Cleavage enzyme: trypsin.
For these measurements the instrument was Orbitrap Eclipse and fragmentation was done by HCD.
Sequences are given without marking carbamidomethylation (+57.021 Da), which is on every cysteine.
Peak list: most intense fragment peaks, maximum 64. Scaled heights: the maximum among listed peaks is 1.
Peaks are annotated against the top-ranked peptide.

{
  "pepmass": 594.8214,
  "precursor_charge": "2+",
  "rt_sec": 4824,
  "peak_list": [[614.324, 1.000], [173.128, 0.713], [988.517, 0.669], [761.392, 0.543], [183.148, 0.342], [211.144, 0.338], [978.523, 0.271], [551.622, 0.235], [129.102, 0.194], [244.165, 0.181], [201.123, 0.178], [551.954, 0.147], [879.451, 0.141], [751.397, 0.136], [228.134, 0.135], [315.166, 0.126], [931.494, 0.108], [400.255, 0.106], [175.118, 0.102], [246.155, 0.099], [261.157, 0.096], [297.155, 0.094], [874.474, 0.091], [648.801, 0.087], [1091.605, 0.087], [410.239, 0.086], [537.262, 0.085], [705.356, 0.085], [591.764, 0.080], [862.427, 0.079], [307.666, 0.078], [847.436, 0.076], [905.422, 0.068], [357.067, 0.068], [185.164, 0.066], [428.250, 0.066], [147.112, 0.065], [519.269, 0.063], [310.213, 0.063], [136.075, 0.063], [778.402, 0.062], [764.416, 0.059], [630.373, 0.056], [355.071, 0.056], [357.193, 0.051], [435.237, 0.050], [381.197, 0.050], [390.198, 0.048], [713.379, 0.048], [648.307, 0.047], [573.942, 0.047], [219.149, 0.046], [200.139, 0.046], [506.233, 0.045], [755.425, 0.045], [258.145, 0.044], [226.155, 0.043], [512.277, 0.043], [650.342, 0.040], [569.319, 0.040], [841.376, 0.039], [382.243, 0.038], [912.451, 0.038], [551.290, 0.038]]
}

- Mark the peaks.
  * 175.118 = y1 +R
* 246.155 = y2 +A
* 614.324 = y6
* 307.666 = y6 2+
* 761.392 = y7 +F
* 381.197 = y7 2+
* 874.474 = y8 +L
* 931.494 = y9 +G
* 988.517 = y10 +G
* 201.123 = b2 +SL
* 258.145 = b3 +G
* 315.166 = b4 +G
* 428.250 = b5 +L
* 297.155 = b4-H2O
* 410.239 = b5-H2O
* 173.128 = a2
* 400.255 = a5
* 228.134 = internal LGG
* 261.157 = internal LF

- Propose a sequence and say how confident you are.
  SLGGLFPAAEAR
Confidence in the match: 99%
Next best: none

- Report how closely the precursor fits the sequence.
  Computed m/z 594.8222, giving -1.4 ppm error.

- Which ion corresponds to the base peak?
  Peak m/z 614.324 -> y6: the last 6 residues (PAAEAR), charge 1+.

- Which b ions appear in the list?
  b2, b3, b4 and b5.

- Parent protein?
  Intercellular adhesion molecule 1 (ICAM1, Q9ERF7), residues 240 to 251.